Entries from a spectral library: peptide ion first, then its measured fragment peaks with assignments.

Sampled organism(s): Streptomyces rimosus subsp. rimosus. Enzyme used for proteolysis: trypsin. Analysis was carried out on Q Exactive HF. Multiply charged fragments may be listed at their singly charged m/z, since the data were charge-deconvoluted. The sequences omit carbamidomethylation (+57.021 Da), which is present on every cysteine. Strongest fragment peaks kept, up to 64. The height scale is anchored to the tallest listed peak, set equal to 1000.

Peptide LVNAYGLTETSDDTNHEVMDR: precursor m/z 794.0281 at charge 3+
(110.070 : 218)(H immonium) (129.103 : 199) (136.076 : 252)(Y immonium) (143.082 : 225) (147.113 : 230)
(158.093 : 183)(y1-NH3) (173.092 : 149) (175.119 : 419)(y1) (185.165 : 490)(a2) (186.088 : 174)
(187.108 : 311) (200.140 : 647) (213.160 : 264)(b2) (214.119 : 125) (216.098 : 272)
(228.135 : 448) (231.097 : 130) (242.150 : 197) (244.093 : 328) (247.112 : 1000)
(258.107 : 599) (258.143 : 183) (276.158 : 175) (288.203 : 215) (297.156 : 151)
(315.128 : 159) (315.165 : 150) (327.203 : 257)(b3) (329.183 : 228) (355.126 : 140)
(372.152 : 292) (423.226 : 219) (480.247 : 491) (491.226 : 193) (519.221 : 173)
(520.261 : 135) (551.283 : 533) (649.298 : 136)(y5) (662.315 : 212) (673.332 : 141)
(679.341 : 323) (718.369 : 251) (776.357 : 156) (777.343 : 153) (888.479 : 230)
(896.403 : 153) (900.394 : 130)(y7) (945.467 : 164) (959.514 : 172) (1001.444 : 188)(y8)
(1046.549 : 666) (1116.469 : 179)(y9) (1119.571 : 165) (1145.626 : 148) (1229.556 : 141)
(1269.593 : 187) (1318.534 : 323)(y11) (1340.637 : 166) (1360.722 : 150) (1419.582 : 198)(y12)
(1419.598 : 164) (1481.744 : 147) (1521.875 : 246) (1650.683 : 141)
How sure: 0.99

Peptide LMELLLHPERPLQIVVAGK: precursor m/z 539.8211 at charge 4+
(157.133 : 66) (159.091 : 79) (169.097 : 46) (169.134 : 733) (173.128 : 54)
(175.119 : 181) (183.112 : 45) (183.149 : 64)(internal PL-CO) (185.164 : 114) (186.123 : 55)(y2-H2O)
(191.091 : 199) (197.128 : 118) (199.181 : 79)(internal LL-CO) (201.123 : 71) (204.134 : 203)(y2)
(211.144 : 49)(internal PL) (213.086 : 61) (215.140 : 218)(internal EL-CO) (217.138 : 498)(a2) (223.155 : 52)(internal LH-CO)
(227.175 : 114)(internal LL) (228.134 : 74)(internal VAG) (233.095 : 92)(internal ME-CO) (234.126 : 47) (235.119 : 66)(internal HP)
(243.135 : 205)(internal EL) (245.132 : 89)(b2) (251.150 : 103)(internal LH) (261.090 : 169)(internal ME) (275.171 : 160)(y3)
(284.140 : 70) (313.190 : 42) (314.172 : 88) (325.188 : 51) (356.220 : 80)(internal ELL)
(364.235 : 75)(internal LLH) (374.175 : 174)(b3) (374.241 : 90)(y4) (417.749 : 56) (426.276 : 50)
(427.256 : 51) (467.282 : 61) (475.947 : 52) (482.623 : 45) (487.266 : 56)(b4)
(522.231 : 49) (557.678 : 58) (585.344 : 63) (632.387 : 50) (682.406 : 53)
(713.922 : 45)(y13-NH3 2+) (737.402 : 49) (755.440 : 89) (836.499 : 49) (933.560 : 52)
(1032.618 : 129) (1070.621 : 95) (1103.652 : 90) (1306.786 : 1000)(y12) (1443.846 : 580)(y13)
(1556.942 : 283)(y14) (1670.006 : 217)(y15) (1783.099 : 97)(y16) (1912.149 : 182)(y17)
How sure: 0.99

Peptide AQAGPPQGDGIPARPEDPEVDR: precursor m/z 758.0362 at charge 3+
(166.050 : 29) (175.118 : 110)(y1) (183.077 : 96)(b2-NH3) (185.092 : 84) (191.087 : 25)
(200.103 : 240)(b2) (203.103 : 106) (226.119 : 30)(internal PQ) (268.129 : 36) (271.141 : 52)(b3)
(284.160 : 55) (286.140 : 82)(internal DGI) (311.135 : 38)(b4-NH3) (323.172 : 25)(internal PPQ) (369.177 : 92)
(385.210 : 27) (387.187 : 160) (389.214 : 31)(y3) (405.198 : 33) (450.232 : 47)
(468.246 : 76) (486.258 : 65) (569.295 : 28) (611.336 : 25) (615.310 : 695)(y5)
(676.378 : 45) (739.885 : 26) (740.377 : 114) (836.428 : 52) (846.486 : 116)
(853.462 : 42) (883.433 : 31) (910.482 : 239) (924.447 : 322)(y17 2+) (947.531 : 282)
(1002.481 : 51) (1008.479 : 36) (1011.530 : 527) (1046.598 : 63) (1110.599 : 112)
(1147.649 : 46) (1211.647 : 125) (1233.591 : 96) (1248.684 : 43) (1248.693 : 30)
(1280.623 : 135)(y11) (1294.683 : 26) (1312.694 : 160) (1330.636 : 228) (1387.661 : 119)
(1450.735 : 358)(y13) (1458.697 : 156) (1497.778 : 28) (1515.826 : 543) (1565.749 : 28)(y14)
(1622.778 : 224)(y15) (1732.811 : 39)(y16-H2O) (1750.836 : 66)(y16) (1829.880 : 25)(y17-H2O) (1847.885 : 113)(y17)
(1927.917 : 27)(y18-NH3) (1944.942 : 1000)(y18) (2001.963 : 296)(y19) (2073.000 : 451)(y20)
How sure: 0.99